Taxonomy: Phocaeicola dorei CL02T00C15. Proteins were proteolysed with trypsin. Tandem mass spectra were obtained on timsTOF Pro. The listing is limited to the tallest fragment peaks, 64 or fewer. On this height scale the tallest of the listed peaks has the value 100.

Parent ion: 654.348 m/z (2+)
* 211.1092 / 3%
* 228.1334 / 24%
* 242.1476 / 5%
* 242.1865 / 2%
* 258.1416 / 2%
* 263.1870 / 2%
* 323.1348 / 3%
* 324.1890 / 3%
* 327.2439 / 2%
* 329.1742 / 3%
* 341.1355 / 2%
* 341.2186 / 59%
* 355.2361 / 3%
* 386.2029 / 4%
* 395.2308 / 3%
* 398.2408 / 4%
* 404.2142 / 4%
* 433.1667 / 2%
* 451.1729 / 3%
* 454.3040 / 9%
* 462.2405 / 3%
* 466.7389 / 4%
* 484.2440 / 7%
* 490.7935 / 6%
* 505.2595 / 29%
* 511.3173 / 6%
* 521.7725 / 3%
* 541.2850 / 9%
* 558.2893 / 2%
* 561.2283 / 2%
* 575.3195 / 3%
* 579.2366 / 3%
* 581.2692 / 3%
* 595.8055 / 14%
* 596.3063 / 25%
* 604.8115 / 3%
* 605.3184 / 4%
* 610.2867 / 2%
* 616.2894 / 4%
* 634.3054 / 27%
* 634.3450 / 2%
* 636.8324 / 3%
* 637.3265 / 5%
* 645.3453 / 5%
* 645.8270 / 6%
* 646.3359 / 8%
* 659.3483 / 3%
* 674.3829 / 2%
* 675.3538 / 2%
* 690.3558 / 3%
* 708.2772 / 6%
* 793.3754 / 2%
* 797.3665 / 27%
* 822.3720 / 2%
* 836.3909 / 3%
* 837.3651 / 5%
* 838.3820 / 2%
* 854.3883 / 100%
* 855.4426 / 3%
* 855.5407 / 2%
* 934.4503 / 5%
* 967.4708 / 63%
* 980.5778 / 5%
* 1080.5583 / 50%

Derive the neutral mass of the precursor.
Take the m/z, subtract 1.00728, multiply what remains by 2, and you get 1306.681 Da.

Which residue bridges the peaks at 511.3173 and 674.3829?
Spacing 163.0656 -> tyrosine (Y), residue mass 163.0633.

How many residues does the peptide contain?
Number of residues: 11.

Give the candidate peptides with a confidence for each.
VQLLGYETQEK (confident)

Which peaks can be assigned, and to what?
854.3883 [y7], 967.4708 [y8], 341.2186 [b3], 1080.5583 [y9], 505.2595 [y4], 797.3665 [y6], 634.3054 [y5], 596.3063 [y10-17^2], 228.1334 [b2], 595.8055 [y10-18^2], 454.3040 [b4], 484.2440 [y8^2], 511.3173 [b5], 645.8270 [parent-17^2], 242.1476 [internal QL], 645.3453 [parent-18^2], 837.3651 [y7-17], 404.2142 [y3], 616.2894 [y5-18], 386.2029 [y3-18], 324.1890 [b3-17], 355.2361 [internal QLL], 211.1092 [b2-17], 604.8115 [y10^2], 674.3829 [b6], 258.1416 [y2-18]

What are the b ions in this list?
b2, b3, b4, b5 and b6.

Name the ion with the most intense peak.
The peak at m/z 854.3883 belongs to y7, i.e. the last 7 residues (GYETQEK), charge 1+.

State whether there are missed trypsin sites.
No.

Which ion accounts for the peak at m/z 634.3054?
m/z 634.3054 is due to y5, that is, the last 5 residues (ETQEK), charge 1+.